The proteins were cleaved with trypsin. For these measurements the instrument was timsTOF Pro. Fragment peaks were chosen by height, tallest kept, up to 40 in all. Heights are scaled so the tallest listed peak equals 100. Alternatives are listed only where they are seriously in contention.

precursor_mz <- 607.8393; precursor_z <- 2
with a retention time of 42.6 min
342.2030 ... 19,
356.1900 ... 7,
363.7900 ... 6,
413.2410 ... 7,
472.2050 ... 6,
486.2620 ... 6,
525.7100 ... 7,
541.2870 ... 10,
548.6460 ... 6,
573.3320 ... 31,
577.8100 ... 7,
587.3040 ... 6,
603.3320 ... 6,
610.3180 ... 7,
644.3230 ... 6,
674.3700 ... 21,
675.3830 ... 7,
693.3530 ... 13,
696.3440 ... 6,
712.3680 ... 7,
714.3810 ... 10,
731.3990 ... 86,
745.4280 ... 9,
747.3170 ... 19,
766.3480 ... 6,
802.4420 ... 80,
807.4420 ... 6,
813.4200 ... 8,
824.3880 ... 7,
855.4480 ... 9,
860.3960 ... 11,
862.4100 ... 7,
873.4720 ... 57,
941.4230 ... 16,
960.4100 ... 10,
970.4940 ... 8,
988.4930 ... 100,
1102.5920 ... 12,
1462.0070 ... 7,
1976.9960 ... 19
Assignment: LLDAAGTSIPTR
Certainty: 99%
Also possible: none
Monoisotopic mass: 1213.6667 Da | Explained intensity: 66% | Bond coverage: 6 of 11 | Precursor neutral mass: 1213.664 Da | Order taken from the database: S8-R12
Assigned peaks:
* 988.49 = y10
* 731.40 = y7
* 802.44 = y8
* 873.47 = y9
* 573.33 = y5
* 674.37 = y6
* 342.20 = b3
* 541.29 = b6
* 714.38 = y7-NH3
* 855.45 = y9-H2O
* 970.49 = y10-H2O
* 413.24 = b4
* 356.19 = y3-NH3